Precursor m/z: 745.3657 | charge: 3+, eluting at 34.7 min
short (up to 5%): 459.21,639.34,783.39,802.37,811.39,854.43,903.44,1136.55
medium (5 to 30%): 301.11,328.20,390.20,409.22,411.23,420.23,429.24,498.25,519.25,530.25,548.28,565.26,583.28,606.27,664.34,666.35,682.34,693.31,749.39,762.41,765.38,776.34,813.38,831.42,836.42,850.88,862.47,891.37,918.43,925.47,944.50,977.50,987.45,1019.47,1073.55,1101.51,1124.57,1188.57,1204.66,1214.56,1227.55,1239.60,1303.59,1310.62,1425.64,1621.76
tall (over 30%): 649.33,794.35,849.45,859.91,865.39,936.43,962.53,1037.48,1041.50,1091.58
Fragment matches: y3 390.20 | y4 519.25 | y5 606.27 | y6 693.31 | y7 794.35 | y8 865.39 | y9 936.43 | y10 1037.48 | y11 1136.55 | y13 1310.62 | y14 1425.64 | y16 1621.76 | y16 2+ 811.39 | y17 2+ 859.91 | y18 2+ 903.44 | b4 429.24 | y7-H2O 776.34 | y9-H2O 918.43 | y10-H2O 1019.47 | y16-H2O 2+ 802.37 | b4-H2O 411.23 | b5-H2O 498.25
Top candidate: DVLTSPPVDSSVTAATSSENEK 0.99
Chemical formula: C92H152N24O40
Backbone bonds with an ion: 14 of 21

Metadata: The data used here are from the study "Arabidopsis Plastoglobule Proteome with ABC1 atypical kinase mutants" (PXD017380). Organism(s): Arabidopsis thaliana. The sample: strain: Col-0; time: 2.5 weeks growth; medium: soil, 16 hour photoperiod. The protease here was trypsin. Which instrument? Q Exactive.